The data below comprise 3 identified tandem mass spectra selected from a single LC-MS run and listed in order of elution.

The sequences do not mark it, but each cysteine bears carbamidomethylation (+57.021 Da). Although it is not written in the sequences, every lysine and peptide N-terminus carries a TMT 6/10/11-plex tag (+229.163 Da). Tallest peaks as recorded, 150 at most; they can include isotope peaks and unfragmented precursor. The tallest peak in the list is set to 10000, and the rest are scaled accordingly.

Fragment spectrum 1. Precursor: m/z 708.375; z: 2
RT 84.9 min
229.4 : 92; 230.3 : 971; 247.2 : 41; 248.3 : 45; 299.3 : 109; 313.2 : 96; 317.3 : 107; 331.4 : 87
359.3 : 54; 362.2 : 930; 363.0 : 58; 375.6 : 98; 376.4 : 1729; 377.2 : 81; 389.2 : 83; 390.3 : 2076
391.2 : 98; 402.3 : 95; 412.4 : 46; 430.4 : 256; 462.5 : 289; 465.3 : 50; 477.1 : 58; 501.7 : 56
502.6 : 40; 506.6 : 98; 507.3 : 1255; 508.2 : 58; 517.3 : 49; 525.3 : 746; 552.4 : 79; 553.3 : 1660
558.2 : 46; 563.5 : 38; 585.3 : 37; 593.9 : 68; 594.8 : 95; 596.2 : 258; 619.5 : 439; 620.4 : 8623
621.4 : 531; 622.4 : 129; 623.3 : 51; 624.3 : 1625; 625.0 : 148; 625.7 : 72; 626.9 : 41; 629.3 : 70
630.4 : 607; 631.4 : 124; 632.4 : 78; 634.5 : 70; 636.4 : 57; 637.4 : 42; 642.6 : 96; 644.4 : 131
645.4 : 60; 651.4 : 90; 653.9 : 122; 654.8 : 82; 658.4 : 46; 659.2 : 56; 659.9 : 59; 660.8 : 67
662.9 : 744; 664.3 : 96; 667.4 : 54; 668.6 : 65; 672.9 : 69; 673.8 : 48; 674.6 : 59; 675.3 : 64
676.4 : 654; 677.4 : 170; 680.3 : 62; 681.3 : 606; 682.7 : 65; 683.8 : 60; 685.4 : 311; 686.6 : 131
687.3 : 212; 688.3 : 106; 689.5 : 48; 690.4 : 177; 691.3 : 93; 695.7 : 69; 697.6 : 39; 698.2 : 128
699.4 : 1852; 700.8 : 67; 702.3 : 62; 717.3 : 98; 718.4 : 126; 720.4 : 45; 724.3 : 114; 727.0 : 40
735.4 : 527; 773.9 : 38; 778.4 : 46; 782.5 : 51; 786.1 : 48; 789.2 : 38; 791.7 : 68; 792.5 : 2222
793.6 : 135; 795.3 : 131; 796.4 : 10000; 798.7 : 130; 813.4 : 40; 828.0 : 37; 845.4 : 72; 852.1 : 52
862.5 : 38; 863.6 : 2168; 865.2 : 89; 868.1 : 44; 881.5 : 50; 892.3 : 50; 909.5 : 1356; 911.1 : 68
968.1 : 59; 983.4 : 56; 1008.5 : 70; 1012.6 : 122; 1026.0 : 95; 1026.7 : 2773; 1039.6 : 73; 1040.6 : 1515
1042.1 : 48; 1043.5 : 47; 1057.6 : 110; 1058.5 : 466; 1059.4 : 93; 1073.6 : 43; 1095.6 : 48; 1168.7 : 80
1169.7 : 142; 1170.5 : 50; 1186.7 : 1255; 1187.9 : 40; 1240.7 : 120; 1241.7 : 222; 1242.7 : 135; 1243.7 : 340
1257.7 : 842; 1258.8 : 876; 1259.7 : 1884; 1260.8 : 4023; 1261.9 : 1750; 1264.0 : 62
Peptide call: CYAGDLMK (0.99)
Formula: C56[13C]8H104N12[15N]2O17S2
Bond coverage: 7 of 7
Protein: Phosphoglycerate kinase (PGK, A0SNX2)
Precursor neutral mass: 1414.735 Da
Fragment annotation: 796.4 b_5, 620.4 y_3, 1026.7 y_7, 792.5 y_5, 863.6 y_6, 390.3 b_1, 699.4 parent-H2O++, 376.4 y_1, 553.3 b_2, 624.3 b_3, 1040.6 b_7, 909.5 b_6, 507.3 y_2, 362.2 a_1, 525.3 a_2, 681.3 b_4, 621.4 y_3 isotope, 735.4 y_4, 596.2 a_3, 793.6 y_5 isotope, 391.2 b_1 isotope, 377.2 y_1 isotope, 508.2 y_2 isotope

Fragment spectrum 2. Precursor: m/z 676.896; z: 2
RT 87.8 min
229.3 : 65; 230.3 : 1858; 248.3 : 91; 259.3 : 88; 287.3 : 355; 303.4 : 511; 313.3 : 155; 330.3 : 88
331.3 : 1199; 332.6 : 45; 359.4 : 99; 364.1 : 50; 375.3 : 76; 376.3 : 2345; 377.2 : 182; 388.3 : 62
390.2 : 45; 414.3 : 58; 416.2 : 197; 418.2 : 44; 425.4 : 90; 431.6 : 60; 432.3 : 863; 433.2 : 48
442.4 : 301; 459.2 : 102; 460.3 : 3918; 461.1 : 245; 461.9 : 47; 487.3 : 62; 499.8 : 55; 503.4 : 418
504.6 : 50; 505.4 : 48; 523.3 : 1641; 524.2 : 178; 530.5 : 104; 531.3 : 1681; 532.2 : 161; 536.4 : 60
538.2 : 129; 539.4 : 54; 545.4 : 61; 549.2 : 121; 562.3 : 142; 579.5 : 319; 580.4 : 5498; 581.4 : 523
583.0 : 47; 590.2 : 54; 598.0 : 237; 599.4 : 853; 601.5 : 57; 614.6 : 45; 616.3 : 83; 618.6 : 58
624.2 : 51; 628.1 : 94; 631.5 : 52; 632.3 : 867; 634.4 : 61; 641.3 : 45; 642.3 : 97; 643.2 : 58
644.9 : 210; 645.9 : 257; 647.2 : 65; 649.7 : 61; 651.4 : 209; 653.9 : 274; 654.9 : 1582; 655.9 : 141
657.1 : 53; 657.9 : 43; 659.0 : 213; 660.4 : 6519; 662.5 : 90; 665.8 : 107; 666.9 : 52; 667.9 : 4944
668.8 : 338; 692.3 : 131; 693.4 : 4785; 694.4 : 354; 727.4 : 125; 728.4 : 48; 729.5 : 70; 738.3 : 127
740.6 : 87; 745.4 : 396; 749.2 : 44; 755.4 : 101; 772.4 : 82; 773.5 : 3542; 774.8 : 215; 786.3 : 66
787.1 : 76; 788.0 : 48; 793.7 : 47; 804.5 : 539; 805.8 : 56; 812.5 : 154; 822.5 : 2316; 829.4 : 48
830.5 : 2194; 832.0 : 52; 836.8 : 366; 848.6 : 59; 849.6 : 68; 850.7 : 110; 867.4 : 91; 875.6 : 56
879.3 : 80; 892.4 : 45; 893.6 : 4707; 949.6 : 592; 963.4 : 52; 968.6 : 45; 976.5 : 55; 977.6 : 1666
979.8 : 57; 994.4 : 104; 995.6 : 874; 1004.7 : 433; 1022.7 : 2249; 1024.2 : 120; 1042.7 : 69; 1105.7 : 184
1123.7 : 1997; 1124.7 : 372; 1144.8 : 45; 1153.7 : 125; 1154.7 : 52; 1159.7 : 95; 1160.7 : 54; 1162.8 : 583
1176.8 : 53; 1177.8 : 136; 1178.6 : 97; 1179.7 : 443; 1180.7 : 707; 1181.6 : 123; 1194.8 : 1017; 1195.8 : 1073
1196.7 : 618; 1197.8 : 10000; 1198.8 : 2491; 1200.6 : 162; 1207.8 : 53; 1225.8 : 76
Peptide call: TEAELGFK (0.99)
Formula: C56[13C]8H103N11[15N]2O18
Bond coverage: 7 of 7
Protein: Citrate lyase alpha chain (PAPYR_9652, A0ABQ8U7X2)
Precursor neutral mass: 1351.777 Da
Fragment annotation: 660.4 b_4, 580.4 y_3, 667.9 parent-H2O++, 693.4 y_4, 893.6 y_6, 460.3 b_2, 773.5 b_5, 376.3 y_1, 822.5 y_5, 1022.7 y_7, 830.5 b_6, 531.3 b_3, 977.6 b_7, 523.3 y_2, 331.3 b_1, 632.3 a_4, 432.3 a_2, 949.6 a_7, 804.5 y_5-H2O, 581.4 y_3 isotope, 303.4 a_1, 1004.7 y_7-H2O, 503.4 a_3, 745.4 a_5, 694.4 y_4 isotope, 442.4 b_2-H2O, 461.1 b_2 isotope, 377.2 y_1 isotope, 524.2 y_2 isotope, 532.2 b_3 isotope

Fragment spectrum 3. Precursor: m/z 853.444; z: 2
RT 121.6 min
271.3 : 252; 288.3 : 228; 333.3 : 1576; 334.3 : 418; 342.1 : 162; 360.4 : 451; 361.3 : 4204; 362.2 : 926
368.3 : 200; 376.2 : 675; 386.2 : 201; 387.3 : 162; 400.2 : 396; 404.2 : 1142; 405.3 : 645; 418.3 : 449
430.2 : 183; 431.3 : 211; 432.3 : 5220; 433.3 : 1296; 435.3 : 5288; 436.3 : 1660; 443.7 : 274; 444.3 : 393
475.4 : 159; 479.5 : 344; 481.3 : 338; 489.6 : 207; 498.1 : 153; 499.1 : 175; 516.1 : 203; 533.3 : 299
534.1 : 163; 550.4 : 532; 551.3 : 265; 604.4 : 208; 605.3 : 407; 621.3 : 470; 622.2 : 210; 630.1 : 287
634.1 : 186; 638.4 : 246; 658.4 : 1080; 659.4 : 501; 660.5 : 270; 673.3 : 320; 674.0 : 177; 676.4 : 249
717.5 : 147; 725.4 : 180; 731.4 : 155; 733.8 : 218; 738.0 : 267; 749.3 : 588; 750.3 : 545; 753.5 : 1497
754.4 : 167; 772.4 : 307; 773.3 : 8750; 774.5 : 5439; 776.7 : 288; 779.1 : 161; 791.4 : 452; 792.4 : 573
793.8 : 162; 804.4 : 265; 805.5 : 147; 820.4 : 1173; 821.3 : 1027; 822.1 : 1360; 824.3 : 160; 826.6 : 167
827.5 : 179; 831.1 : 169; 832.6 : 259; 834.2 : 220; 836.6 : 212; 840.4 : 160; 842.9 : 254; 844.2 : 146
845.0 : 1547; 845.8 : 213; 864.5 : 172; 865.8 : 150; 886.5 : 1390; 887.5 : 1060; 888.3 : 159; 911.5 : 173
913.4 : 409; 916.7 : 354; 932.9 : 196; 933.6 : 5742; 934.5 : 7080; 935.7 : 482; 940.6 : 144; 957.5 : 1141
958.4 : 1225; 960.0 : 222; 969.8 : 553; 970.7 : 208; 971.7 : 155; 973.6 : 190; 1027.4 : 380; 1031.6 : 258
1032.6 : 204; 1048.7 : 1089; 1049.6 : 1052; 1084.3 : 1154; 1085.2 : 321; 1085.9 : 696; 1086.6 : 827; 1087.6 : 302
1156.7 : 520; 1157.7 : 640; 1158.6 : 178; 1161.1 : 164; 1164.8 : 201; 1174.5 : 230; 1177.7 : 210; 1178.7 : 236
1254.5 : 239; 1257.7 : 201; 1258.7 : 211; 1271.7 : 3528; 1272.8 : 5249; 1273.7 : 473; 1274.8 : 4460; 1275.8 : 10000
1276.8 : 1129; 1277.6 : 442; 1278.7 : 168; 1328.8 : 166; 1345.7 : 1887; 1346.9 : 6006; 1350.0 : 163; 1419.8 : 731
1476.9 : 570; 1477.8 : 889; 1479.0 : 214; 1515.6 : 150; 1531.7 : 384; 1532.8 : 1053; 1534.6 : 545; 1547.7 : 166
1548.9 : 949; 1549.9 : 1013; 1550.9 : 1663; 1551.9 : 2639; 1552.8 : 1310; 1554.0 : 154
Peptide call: MAPEDIAQADFLR (0.99)
Formula: C72[13C]4H121N18[15N]O23S
Bond coverage: 12 of 12
Protein: Coatomer subunit epsilon (CopE) (PAPYR_8051, A0ABQ8UBJ7)
Precursor neutral mass: 1704.873 Da
Fragment annotation: 773.3 b_5, 933.6 y_8, 774.5 b_5 isotope, 435.3 y_3, 432.3 b_2, 1274.8 y_11, 361.3 b_1, 1271.7 b_10, 1345.7 y_12, 436.3 y_3 isotope, 333.3 a_1, 886.5 b_6, 433.3 b_2 isotope, 820.4 y_7, 404.2 a_2, 957.5 b_7, 1048.7 y_9, 658.4 b_4, 362.2 b_1 isotope, 550.4 y_4, 1156.7 b_9, 659.4 b_4 isotope, 621.3 y_5, 418.3 y_3-NH3, 1531.7 b_12, 1031.6 y_9-NH3, 271.3 y_2-NH3, 1254.5 b_10-NH3, 288.3 y_2, 1177.7 y_10, 622.2 y_5 isotope, 604.4 y_5-NH3, 1032.6 y_9-NH3 isotope, 1257.7 y_11-NH3

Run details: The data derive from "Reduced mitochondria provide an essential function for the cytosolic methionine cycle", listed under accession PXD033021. Sampled organism(s): Paratrimastix pyriformis. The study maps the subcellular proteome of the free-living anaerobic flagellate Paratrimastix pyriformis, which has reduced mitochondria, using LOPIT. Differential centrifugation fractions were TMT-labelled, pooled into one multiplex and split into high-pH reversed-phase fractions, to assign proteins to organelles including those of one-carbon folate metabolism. The sample: material: cells; tmt channels: differential centrifugation subcellular fractions (LOPIT). The sample was digested using trypsin. Fragment spectra were generated by CID and measured on Orbitrap Fusion. The fragment scans are low resolution (about ±0.5 m/z).